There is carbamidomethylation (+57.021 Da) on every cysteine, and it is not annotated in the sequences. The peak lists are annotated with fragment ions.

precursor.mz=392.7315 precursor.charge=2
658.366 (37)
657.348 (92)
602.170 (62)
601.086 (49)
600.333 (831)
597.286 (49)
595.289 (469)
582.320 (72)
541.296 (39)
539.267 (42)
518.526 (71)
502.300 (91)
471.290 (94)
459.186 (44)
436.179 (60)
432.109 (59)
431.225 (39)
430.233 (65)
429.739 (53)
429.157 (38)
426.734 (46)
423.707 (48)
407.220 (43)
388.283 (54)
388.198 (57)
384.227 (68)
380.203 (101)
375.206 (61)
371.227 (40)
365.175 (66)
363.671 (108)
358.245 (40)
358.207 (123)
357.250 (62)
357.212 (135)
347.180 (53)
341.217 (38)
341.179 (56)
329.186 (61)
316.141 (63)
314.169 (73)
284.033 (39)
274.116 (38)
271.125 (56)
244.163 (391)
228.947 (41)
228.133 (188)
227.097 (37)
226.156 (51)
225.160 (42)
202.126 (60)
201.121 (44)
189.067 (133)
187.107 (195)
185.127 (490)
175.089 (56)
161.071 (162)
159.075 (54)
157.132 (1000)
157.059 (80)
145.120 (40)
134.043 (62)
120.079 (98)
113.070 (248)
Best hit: not identified
Measured neutral mass: 783.448 Da

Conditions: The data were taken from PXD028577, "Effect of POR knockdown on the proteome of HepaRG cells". Organism(s): Homo sapiens. Proteomic effects of CRISPR/Cas9-mediated POR knockdown in the human hepatic cell line HepaRG were studied. Two independent POR knockdown lines were compared with a vector control line using label-free LC-MS/MS, with three biological replicates each. Experimental condition: strain: HepaRG; material: differentiated HepaRG cells. Protein digestion was performed with trypsin. Mass spectrometer used: 6550 iFunnel Q-TOF LC/MS.